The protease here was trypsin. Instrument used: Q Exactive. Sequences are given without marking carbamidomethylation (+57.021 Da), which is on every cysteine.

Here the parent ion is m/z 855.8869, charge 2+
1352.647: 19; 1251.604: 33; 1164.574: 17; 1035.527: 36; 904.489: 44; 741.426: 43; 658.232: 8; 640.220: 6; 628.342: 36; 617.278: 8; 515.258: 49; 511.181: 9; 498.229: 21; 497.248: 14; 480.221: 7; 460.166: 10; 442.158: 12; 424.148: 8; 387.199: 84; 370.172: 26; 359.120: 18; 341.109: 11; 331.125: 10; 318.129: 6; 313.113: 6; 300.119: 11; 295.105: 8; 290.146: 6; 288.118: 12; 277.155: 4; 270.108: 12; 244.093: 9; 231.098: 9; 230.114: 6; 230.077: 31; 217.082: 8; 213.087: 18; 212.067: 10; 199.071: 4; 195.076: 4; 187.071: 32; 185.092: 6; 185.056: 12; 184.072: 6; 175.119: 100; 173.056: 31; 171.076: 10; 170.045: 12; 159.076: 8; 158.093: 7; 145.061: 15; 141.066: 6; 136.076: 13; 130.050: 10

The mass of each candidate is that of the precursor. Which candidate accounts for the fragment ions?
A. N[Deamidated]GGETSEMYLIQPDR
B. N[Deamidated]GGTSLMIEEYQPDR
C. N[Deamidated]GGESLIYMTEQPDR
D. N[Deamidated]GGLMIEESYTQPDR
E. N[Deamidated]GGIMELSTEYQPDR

Which one? A, N[Deamidated]GGETSEMYLIQPDR.

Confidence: very strong
Fragment matches:
136.08	Y immonium
145.06	a2
158.09	y1-NH3
159.08	internal GE-CO
173.06	b2
175.12	y1
185.09	internal PD-CO
187.07	internal GE
199.07	internal SE-H2O
212.07	b3-H2O
213.09	internal PD
217.08	internal SE
230.08	b3
231.10	internal ET
244.09	internal GGE
270.11	internal GET-H2O
277.16	internal YL
288.12	internal GET
290.15	y2
300.12	internal ETS-H2O
318.13	internal ETS
331.13	a4
341.11	b4-H2O
359.12	b4
370.17	y3-NH3
387.20	y3
442.16	b5-H2O
460.17	b5
497.25	y4-H2O
498.23	y4-NH3
515.26	y4
628.34	y5
658.23	b7-H2O
741.43	y6
904.49	y7
1035.53	y8
1164.57	y9
1251.60	y10
1352.65	y11